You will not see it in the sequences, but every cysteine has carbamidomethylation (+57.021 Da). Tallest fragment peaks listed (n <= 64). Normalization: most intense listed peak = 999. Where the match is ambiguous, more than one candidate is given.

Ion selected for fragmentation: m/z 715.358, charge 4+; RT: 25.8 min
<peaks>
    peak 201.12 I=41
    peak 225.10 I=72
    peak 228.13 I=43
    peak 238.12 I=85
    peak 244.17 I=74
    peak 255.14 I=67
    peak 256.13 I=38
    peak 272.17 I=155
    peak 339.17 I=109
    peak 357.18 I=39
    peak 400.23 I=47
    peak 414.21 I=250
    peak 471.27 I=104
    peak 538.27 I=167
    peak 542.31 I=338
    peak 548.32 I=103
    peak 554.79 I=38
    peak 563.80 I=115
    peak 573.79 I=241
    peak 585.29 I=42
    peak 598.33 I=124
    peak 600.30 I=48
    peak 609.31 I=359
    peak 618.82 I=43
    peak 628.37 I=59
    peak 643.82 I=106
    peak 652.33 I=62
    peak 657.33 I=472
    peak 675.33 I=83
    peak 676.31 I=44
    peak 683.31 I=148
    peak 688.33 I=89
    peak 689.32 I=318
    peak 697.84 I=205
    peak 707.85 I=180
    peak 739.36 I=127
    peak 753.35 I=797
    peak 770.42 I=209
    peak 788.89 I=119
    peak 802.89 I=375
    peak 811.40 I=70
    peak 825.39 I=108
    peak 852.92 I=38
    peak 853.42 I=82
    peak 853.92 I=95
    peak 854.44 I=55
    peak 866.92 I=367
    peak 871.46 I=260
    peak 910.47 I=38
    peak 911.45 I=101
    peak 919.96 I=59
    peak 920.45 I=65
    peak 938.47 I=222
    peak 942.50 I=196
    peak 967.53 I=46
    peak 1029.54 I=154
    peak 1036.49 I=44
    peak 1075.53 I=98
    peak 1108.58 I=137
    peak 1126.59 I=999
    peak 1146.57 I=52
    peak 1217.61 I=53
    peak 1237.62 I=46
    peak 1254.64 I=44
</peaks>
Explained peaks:
| m/z | ion |
|---|---|
| 272.17 | y2 |
| 400.23 | y3 |
| 542.31 | y5 |
| 657.33 | y6 |
| 770.42 | y7 |
| 871.46 | y8 |
| 942.50 | y9 |
| 1029.54 | y10 |
| 1126.59 | y11 |
| 563.80 | y11++ |
| 1254.64 | y12 |
| 414.21 | b4 |
| 683.31 | b7 |
| 825.39 | b9 |
| 938.47 | b10 |
| 1075.53 | b11 |
| 538.27 | b11++ |
| 1146.57 | b12 |
| 573.79 | b12++ |
| 1217.61 | b13 |
| 609.31 | b13++ |
| 689.32 | b14++ |
| 753.35 | b15++ |
| 802.89 | b16++ |
| 866.92 | b17++ |
| 255.14 | y2-NH3 |
| 854.44 | y8-NH3 |
| 1108.58 | y11-H2O |
| 554.79 | y11-H2O++ |
| 1237.62 | y12-NH3 |
| 618.82 | y12-H2O++ |
| 600.30 | b13-H2O++ |
| 1036.49 | b21-NH3++ |
| 228.13 | internal QV |
| 238.12 | internal PSA-H2O |
| 256.13 | internal PSA |
| 357.18 | internal PSAT |
| 585.29 | internal PSATLD |
Putative IDs: {"RAADGPDAALHAACQVQPSATLDAAQPR": "99%"}
PTMs: only the fixed ones | Calculated mass: 2857.3889 Da | Explained intensity: 76% | Cleavages seen: 19 of 27 | Measured neutral mass: 2857.403 Da

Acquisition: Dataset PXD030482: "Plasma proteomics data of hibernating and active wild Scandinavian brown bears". Organism of origin: Ursus arctos arctos. Conditions of this sample: material: blood plasma (EDTA); extract: 50K MWCO filter permeate. Digested with trypsin. Peptides were fragmented with HCD and the spectra were recorded on Q Exactive HF.